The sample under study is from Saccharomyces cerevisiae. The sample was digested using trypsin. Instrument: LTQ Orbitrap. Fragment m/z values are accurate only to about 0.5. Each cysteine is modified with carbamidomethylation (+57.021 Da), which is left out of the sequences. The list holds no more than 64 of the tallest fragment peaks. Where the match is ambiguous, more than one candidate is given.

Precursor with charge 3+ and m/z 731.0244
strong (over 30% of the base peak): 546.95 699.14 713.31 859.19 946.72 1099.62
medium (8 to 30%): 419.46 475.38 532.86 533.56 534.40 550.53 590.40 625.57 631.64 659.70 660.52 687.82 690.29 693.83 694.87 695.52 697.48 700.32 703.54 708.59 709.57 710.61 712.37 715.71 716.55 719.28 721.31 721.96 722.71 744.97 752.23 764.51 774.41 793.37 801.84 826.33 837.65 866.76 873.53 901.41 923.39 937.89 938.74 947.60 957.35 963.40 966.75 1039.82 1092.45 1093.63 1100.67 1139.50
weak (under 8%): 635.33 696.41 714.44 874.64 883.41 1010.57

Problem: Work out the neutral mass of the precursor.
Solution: Using (m/z − 1.00728) × 3, the mass is 2190.051 Da.

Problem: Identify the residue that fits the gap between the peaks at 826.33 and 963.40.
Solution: A residue mass of 137.06, that of histidine (H), matches the observed gap of 137.07.

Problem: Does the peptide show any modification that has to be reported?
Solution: None to report.

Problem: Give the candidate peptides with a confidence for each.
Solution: LWCTQHHEPEVALDQSLK - 0.99

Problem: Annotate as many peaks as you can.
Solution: 475.38 y(4), 590.40 y(5), 703.54 y(6), 774.41 y(7), 873.53 y(8), 1099.62 y(10), 550.53 y(10)++, 946.72 y(16)++, 826.33 b(6), 963.40 b(7), 1092.45 b(8), 546.95 b(8)++, 659.70 b(10)++, 709.57 b(11)++, 744.97 b(12)++, 859.19 b(14)++, 923.39 b(15)++, 966.75 b(16)++, 874.64 y(8) isotope, 1093.63 b(8) isotope, 1100.67 y(10) isotope

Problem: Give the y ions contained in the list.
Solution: y4, y5, y6, y7, y8, y10 and y16.

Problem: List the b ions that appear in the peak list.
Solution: b6, b7, b8, b10, b11, b12, b14, b15 and b16.

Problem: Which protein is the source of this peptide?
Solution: Glycerol 2-dehydrogenase (NADP(+)) (GCY1, P14065), residues 82 to 99.

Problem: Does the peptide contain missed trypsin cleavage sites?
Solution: No missed sites.